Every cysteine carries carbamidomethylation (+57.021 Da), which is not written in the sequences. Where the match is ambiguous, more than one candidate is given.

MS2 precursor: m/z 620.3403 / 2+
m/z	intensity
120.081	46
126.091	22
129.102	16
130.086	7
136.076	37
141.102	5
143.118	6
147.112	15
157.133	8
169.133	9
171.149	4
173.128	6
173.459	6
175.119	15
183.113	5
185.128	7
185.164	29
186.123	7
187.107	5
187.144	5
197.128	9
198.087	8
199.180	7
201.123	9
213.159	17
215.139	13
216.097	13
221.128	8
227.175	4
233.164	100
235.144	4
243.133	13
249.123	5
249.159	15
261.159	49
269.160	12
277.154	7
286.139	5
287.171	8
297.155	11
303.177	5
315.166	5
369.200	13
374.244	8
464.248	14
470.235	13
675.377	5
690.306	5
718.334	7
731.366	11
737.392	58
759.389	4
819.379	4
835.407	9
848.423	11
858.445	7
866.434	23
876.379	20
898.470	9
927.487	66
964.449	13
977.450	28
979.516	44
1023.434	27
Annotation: 120.081 = Imm-F, 129.102 = y1-H2O, 130.086 = y1-NH3, 147.112 = y1, 233.164 = a2, 261.159 = b2, 315.166 = y3-H2O, 369.200 = y7²⁺, 374.244 = b3, 470.235 = y4, 737.392 = y7, 848.423 = y8-H2O, 866.434 = y8, 979.516 = y9
Candidate: FIIEPAVHGEK, probability 0.99
Modified residues: none
Chemical formula: C58H90N14O16
Calculated mass: 1238.6659 Da
Precursor error: +0.1 ppm
Share of listed intensity explained: 41%
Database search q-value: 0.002
Observed mass: 1238.666 Da
Order taken from the database: F1-I2, P5-V7, H8-E10

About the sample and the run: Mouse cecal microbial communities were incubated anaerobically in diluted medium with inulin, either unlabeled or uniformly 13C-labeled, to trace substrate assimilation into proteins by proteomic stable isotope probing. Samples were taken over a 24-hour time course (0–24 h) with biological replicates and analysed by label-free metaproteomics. The protease here was trypsin. MS instrument: Orbitrap Fusion | fragmentation: HCD.